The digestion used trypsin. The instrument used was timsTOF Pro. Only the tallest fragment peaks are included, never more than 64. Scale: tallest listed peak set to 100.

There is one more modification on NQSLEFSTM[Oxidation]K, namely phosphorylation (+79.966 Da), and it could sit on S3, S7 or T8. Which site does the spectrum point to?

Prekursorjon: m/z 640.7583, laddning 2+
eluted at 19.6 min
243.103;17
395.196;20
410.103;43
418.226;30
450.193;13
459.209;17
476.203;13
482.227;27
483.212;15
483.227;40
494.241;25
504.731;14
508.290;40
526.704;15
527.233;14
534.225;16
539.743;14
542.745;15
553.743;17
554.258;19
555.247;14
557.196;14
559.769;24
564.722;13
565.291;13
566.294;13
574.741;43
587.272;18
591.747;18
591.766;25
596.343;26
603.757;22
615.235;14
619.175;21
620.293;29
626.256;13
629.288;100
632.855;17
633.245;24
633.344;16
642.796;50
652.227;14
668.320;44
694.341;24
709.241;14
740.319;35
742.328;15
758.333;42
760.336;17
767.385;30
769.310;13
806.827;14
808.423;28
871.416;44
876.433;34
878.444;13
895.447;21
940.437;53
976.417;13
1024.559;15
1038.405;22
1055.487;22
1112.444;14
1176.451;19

Ion evidence (b3 at 410.103, y5 at 629.288 and y7 at 871.416) fits S3, not S7. Take b3 at 410.103, y5 at 629.288 and y7 at 871.416: this evidence fits S3 and not T8. It is on S3, making the peptide NQS[Phospho]LEFSTM[Oxidation]K.

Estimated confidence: 0.99
Fragment assignments: y5 (629.29); y8-98 (940.44); y7 (871.42); y9-18^2 (574.74); b3 (410.10); y6 (758.33); y6-18 (740.32); y4-64 (418.23); y4 (482.23); precursor-98^2 (591.77); y8 (1038.41); y3 (395.20); b5-98 (554.26); b2 (243.10); internal S[Phospho]LEF (557.20); b5 (652.23); y5-64 (565.29)